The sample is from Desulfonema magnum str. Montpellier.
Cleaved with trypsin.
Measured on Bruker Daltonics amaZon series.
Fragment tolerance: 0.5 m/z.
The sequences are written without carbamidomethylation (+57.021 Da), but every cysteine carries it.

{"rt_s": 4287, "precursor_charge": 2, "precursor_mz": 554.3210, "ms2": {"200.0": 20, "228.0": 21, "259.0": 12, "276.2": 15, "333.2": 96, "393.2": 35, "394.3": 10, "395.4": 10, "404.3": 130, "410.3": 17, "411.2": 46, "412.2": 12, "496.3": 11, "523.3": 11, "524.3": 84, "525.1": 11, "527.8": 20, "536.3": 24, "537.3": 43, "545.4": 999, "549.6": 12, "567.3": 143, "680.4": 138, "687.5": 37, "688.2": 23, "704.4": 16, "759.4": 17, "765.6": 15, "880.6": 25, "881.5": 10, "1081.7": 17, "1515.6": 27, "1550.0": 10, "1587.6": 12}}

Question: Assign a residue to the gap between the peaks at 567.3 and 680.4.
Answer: The two peaks differ by 113.1; this matches leucine or isoleucine (L/I), residue mass 113.1.

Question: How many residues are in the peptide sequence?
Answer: It contains 10 residues.

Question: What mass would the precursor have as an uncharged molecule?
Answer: The value is 1106.627 Da, the product of (m/z − 1.00728) and 2.

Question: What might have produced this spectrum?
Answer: QVSILYAGTR
Estimated confidence: confident
Close rivals: -

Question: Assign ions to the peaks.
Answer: p-H2O^2+ = 545.4, y5 = 567.3, y6 = 680.4, y4 = 404.3, y3 = 333.2, b5-NH3 = 524.3, b4-NH3 = 411.2, b6-NH3 = 687.5, y8 = 880.6, b2 = 228.0, b4-H2O = 410.3, b6 = 704.4, y2 = 276.2, b4-NH3 13C = 412.2, b5-NH3 13C = 525.1, b5-H2O = 523.3, y8 13C = 881.5

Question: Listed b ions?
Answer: b2 and b6.